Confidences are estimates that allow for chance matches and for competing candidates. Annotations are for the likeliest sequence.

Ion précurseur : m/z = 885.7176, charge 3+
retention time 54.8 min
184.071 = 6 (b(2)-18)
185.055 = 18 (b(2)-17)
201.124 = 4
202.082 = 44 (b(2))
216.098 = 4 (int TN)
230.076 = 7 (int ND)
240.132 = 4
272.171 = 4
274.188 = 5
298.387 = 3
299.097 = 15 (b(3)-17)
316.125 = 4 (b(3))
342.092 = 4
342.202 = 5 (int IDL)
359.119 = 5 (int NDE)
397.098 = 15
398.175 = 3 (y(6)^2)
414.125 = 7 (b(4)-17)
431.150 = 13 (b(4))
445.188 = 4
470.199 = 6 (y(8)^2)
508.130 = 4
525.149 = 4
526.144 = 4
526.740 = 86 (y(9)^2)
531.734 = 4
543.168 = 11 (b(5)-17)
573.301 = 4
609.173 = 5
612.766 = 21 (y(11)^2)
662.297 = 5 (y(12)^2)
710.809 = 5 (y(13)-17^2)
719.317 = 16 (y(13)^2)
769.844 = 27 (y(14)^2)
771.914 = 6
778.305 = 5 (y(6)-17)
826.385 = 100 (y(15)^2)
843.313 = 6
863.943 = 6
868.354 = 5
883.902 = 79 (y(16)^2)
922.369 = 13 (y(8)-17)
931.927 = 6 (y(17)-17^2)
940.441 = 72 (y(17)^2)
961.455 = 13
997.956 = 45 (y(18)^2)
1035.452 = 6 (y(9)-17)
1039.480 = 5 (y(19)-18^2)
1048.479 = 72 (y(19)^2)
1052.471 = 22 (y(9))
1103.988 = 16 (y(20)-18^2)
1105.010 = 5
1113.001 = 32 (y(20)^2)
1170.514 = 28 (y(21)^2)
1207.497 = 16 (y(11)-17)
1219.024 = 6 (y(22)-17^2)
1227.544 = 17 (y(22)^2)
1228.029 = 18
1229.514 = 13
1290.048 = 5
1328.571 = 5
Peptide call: SNNDETDIDLTNVGDIGSGC[Carbamidomethyl]SC[Carbamidomethyl]RR
Probability correct: 99%
PTMs: carbamidomethylation on C20 and carbamidomethylation on C22 | Calculated mass: 2654.1297 Da | Mass error: +0.5 ppm | Protein match: DUF4773 domain-containing protein (DPMN_181113, A0A9D4DBQ6) | Residues: 80-103 | Taxon: Dreissena polymorpha | Neutral mass: 2654.131 Da | Order not shown by the fragments: S1-N2, G14-D15, G17-S18, G19-R24

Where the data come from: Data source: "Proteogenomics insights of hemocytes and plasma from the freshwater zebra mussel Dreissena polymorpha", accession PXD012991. The sample is from Dreissena polymorpha. enzyme=trypsin. MS instrument: Q Exactive.